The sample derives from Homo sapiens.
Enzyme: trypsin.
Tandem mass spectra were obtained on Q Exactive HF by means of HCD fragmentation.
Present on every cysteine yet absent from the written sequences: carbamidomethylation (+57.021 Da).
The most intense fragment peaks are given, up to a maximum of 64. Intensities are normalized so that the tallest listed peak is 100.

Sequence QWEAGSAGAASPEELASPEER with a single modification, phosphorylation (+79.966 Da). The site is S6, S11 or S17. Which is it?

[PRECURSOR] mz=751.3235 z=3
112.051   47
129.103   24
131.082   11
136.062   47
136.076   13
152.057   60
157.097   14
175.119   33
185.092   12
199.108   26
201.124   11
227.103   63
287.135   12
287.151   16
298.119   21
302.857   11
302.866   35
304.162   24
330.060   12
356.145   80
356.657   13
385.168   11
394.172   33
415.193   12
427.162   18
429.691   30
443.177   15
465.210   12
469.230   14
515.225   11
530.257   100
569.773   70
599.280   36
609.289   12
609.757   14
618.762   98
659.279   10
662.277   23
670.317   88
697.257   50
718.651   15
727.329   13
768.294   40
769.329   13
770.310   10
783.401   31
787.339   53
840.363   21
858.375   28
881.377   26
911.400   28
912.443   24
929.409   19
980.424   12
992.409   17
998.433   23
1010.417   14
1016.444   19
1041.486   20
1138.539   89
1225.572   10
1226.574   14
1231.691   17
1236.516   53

The modification is located at S17, i.e. QWEAGSAGAASPEELAS[Phospho]PEER. y10++ at 618.762, y5 at 697.257 and y10 at 1236.516: consistent with S17, not with S11. The observation of y10++ at 618.762, b8 at 787.339 and y10 at 1236.516 is consistent with S17 and inconsistent with S6.

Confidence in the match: 99%
Peaks accounted for:
int(SP-CO)	157.097
y1	175.119
int(SP)	185.092
int(PE-CO)	199.108
int(PE)	227.103
y2-NH3	287.135
a2	287.151
b2-NH3	298.119
y2	304.162
int(PEE)	356.145
y3-H2O	415.193
b3-NH3	427.162
int(SPEE)	443.177
int(PEEL)	469.230
b4	515.225
y4	530.257
y10-H3PO4++	569.773
y5-H3PO4	599.280
y10-H2O++	609.757
y10++	618.762
b6	659.279
y11++	662.277
y6-H3PO4	670.317
y5	697.257
y6	768.294
b8-H2O	769.329
b8-NH3	770.310
y7-H3PO4	783.401
b8	787.339
b9-H2O	840.363
b9	858.375
y7	881.377
b10-H2O	911.400
y8-H3PO4	912.443
b10	929.409
y8-H2O	992.409
b11-H2O	998.433
y8	1010.417
b11	1016.444
y9-H3PO4	1041.486
y10-H3PO4	1138.539
y11-H3PO4	1225.572
y11-H3PO4 13C	1226.574
y10	1236.516